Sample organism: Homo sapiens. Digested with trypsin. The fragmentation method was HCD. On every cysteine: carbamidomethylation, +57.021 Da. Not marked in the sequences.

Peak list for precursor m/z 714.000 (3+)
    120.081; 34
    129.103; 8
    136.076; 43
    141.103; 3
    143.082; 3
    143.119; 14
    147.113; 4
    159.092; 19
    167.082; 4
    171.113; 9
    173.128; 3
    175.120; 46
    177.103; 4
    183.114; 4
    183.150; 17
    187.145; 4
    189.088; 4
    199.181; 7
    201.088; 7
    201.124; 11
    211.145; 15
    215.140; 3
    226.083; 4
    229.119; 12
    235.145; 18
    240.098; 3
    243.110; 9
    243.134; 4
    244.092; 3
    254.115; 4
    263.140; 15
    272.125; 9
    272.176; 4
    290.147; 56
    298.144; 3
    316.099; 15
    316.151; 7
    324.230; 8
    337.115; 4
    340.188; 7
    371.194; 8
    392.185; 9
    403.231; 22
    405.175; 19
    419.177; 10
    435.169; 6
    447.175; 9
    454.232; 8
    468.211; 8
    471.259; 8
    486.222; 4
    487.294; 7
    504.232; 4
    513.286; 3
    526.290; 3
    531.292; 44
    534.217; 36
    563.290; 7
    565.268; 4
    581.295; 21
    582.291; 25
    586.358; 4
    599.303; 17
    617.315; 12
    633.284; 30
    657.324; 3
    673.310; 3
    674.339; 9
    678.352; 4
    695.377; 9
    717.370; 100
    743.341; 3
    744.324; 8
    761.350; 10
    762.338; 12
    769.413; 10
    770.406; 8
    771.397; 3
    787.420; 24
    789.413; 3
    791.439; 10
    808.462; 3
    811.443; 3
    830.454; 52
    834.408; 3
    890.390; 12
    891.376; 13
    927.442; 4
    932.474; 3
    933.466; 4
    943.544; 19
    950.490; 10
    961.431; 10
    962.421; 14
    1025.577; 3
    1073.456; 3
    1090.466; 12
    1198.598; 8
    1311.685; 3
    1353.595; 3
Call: QMGFPLIYVEAEQVEDDR selected as M+1
Confidence: moderate
Other possibilities: QMGFPLIYVEAEQ[+0.9840]VEDDR (very low)
Source protein: Puromycin-sensitive aminopeptidase (NPEPPS, P55786); Position in protein: 500-517; Organism: Homo sapiens; Observed mass: 2138.978 Da (M+1 peak)
Peak labels for the leading candidate:
120.08	immonium F
136.08	immonium Y
175.12	y1
290.15	y2
324.23	int PLI
392.19	int YVE
405.18	y3
447.18	b4-NH3
486.22	int EQVE
487.29	int PLIY
534.22	y4
633.28	y5
674.34	b6
743.34	y6-H2O
744.32	y6-NH3
761.35	y6
769.41	b7-H2O
770.41	b7-NH3
787.42	b7
890.39	y7
932.47	b8-H2O
933.47	b8-NH3
950.49	b8
961.43	y8
1073.46	y9-NH3
1090.47	y9